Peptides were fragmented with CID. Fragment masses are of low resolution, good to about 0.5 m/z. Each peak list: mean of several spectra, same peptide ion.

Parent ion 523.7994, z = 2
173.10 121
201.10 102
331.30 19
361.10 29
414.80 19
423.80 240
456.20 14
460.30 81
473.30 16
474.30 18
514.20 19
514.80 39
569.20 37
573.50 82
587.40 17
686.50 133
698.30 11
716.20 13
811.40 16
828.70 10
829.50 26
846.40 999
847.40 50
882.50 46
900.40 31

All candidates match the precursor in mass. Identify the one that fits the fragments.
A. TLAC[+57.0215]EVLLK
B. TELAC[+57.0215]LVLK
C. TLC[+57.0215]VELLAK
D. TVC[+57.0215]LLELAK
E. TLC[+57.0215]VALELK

The answer is D. Matched b and y ions stand at 2 for A, 3 for B, 7 for C, 14 for D and 4 for E.

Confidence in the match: very high
Assigned peaks:
173.10	a2
201.10	b2
331.30	y3
361.10	b3
423.80	y7²⁺
460.30	y4
474.30	b4
514.80	precursor-H2O²⁺
569.20	b5-H2O
573.50	y5
587.40	b5
686.50	y6
846.40	y7
847.40	y7+i
882.50	b8-H2O
900.40	b8